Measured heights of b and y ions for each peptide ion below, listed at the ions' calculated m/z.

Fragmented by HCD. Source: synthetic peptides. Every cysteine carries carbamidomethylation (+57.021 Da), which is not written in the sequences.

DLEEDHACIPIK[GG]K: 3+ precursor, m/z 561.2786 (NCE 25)
  147.113|0.010 <y1>
  229.118|0.190 <b2>
  300.197|0.160 <y4 2+>
  358.161|0.030 <b3>
  389.251|0.050 <y2>
  485.682|0.050 <b8 2+>
  502.335|0.020 <y3>
  540.803|0.030 <y8 2+>
  598.316|0.060 <y9 2+>
  599.388|0.470 <y4>
  662.838|0.210 <y10 2+>
  712.472|0.020 <y5>
  727.359|1.000 <y11 2+>
  872.502|0.020 <y6>
  943.539|0.020 <y7>
  970.357|0.140 <b8>
  1083.441|0.050 <b9>

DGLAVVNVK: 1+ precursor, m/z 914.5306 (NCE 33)
  147.113|0.250 <y1>
  246.181|0.140 <y2>
  286.140|0.300 <b3>
  357.177|1.000 <b4>
  360.224|0.610 <y3>
  456.245|0.990 <b5>
  459.293|0.660 <y4>
  555.314|0.280 <b6>
  558.361|0.220 <y5>
  629.398|0.140 <y6>
  669.357|0.190 <b7>
  768.425|0.200 <b8>
  799.504|0.070 <y8>

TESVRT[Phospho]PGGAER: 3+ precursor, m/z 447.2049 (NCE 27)
  175.119|0.040 <y1>
  231.098|0.230 <b2>
  293.651|0.050 <y6 2+>
  304.162|0.010 <y2>
  318.130|0.020 <b3>
  375.199|0.020 <y3>
  377.660|0.010 <b6 2+>
  432.220|0.050 <y4>
  462.208|0.050 <y8 2+>
  489.242|0.040 <y5>
  511.743|0.060 <y9 2+>
  555.259|1.000 <y10 2+>
  586.294|0.280 <y6>
  619.780|0.140 <y11 2+>

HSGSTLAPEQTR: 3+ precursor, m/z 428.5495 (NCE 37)
  175.119|0.180 <y1>
  225.098|0.260 <b2>
  276.167|0.070 <y2>
  282.120|0.070 <b3>
  315.664|0.330 <y5 2+>
  369.152|0.050 <b4>
  404.225|0.360 <y3>
  470.199|0.290 <b5>
  533.268|0.540 <y4>
  583.283|0.190 <b6>
  630.321|1.000 <y5>
  654.321|0.020 <b7>
  701.358|0.120 <y6>

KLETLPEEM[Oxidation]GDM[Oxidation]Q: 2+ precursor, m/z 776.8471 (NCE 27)
  147.076|0.100 <y1>
  242.186|0.050 <b2>
  294.112|0.180 <y2>
  371.229|0.120 <b3>
  409.139|0.030 <y3>
  466.160|0.060 <y4>
  472.277|0.090 <b4>
  585.361|1.000 <b5>
  613.196|0.100 <y5>
  630.295|0.050 <b11 2+>
  682.413|0.030 <b6>
  703.813|0.070 <b12 2+>
  742.238|0.050 <y6>
  811.456|0.090 <b7>
  871.281|0.020 <y7>
  940.499|0.100 <b8>
  968.334|0.660 <y8>
  1081.418|0.040 <y9>
  1087.534|0.070 <b9>
  1144.555|0.020 <b10>
  1182.465|0.020 <y10>
  1259.582|0.090 <b11>
  1406.618|0.020 <b12>

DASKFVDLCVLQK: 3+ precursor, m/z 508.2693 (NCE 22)
  147.113|0.160 <y1>
  187.071|0.280 <b2>
  244.166|0.040 <y4 2+>
  275.171|0.080 <y2>
  324.181|0.180 <y5 2+>
  380.723|0.150 <y6 2+>
  382.185|0.120 <b7 2+>
  388.255|0.300 <y3>
  402.198|0.020 <b4>
  438.236|0.100 <y7 2+>
  438.727|0.110 <b8 2+>
  487.324|0.470 <y4>
  518.742|0.080 <b9 2+>
  549.267|0.070 <b5>
  568.276|0.070 <b10 2+>
  624.818|0.030 <b11 2+>
  625.352|0.070 <y10 2+>
  647.354|0.680 <y5>
  668.868|1.000 <y11 2+>
  688.848|0.020 <b12 2+>
  704.387|0.040 <y12 2+>
  760.439|0.150 <y6>
  763.362|0.560 <b7>
  875.466|0.140 <y7>
  876.446|0.250 <b8>
  1036.477|0.060 <b9>
  1121.602|0.020 <y9>
  1135.545|0.060 <b10>

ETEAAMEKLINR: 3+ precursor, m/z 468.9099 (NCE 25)
  175.119|0.030 <y1>
  231.098|0.050 <b2>
  289.162|0.090 <y2>
  322.216|0.080 <y5 2+>
  386.737|0.130 <y6 2+>
  402.246|0.180 <y3>
  452.258|0.630 <y7 2+>
  487.776|0.990 <y8 2+>
  515.330|0.160 <y4>
  523.295|1.000 <y9 2+>
  587.816|0.660 <y10 2+>
  638.340|0.100 <y11 2+>
  643.425|0.080 <y5>
  772.468|0.070 <y6>
  903.508|0.020 <y7>